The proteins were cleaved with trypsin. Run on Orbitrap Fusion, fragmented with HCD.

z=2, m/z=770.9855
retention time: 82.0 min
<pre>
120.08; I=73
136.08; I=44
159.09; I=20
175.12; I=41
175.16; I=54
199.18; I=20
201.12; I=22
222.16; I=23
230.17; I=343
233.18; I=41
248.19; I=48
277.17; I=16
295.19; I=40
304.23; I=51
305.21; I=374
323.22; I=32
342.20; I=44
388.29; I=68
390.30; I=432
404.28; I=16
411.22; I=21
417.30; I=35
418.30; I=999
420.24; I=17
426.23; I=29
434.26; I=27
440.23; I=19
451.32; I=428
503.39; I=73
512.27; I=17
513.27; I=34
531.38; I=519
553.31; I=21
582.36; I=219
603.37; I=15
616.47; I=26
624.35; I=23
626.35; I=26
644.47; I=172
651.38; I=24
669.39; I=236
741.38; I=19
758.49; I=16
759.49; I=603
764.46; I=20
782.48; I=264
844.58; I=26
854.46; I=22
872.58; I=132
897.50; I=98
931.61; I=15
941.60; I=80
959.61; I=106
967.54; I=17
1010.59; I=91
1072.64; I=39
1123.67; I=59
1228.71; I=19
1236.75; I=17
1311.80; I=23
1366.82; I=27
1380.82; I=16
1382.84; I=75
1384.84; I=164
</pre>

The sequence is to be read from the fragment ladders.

The neutral mass calculated from the precursor m/z 770.9855 and charge 2+ is 1539.956 Da.

y ions, from the C-terminus, starting at water plus a proton (19.018):
y1 451.32: +432.30 = K(+304.21)
y2 582.36: +131.04 = M
y3 669.39: +87.03 = S
y4 782.48: +113.09 = L/I
y5 897.50: +115.02 = D
y6 1010.59: +113.09 = L/I
y7 1123.67: +113.08 = L/I
Going from the last y ion to the whole peptide (MH+): 417.29 = L/I with the terminal +304.21

b series, read from the N-terminus, starting from a proton (1.007):
b1 418.30: +417.29 = L/I with the terminal +304.21
b2 531.38: +113.08 = L/I
b3 644.47: +113.09 = L/I
b4 759.49: +115.02 = D
b5 872.58: +113.09 = L/I
b6 959.61: +87.03 = S
What remains between the final b ion and the whole peptide (MH+, less water)? 563.34 = a gap that may be K(+304.21) + M (this step gives no order)

Match = (tmtpro)-LILDLSMK(tmtpro), mass (calc.) = 1539.956 Da. Note that the steps do not separate L from I.

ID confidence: confident, 99%
Peak assignments:
y1: 451.32
y2: 582.36
y3: 669.39
y4: 782.48
y5: 897.50
y6: 1010.59
y7: 1123.67
b1: 418.30
b2: 531.38
b3: 644.47
b4: 759.49
b5: 872.58
b6: 959.61
y3-18: 651.38
y4-18: 764.46
b6-18: 941.60
b7-18: 1072.64
a1: 390.30
a2: 503.39
a3: 616.47
a5: 844.58
a6: 931.61
internal LS: 201.12
internal ILD: 342.20
cleaved tag: 305.21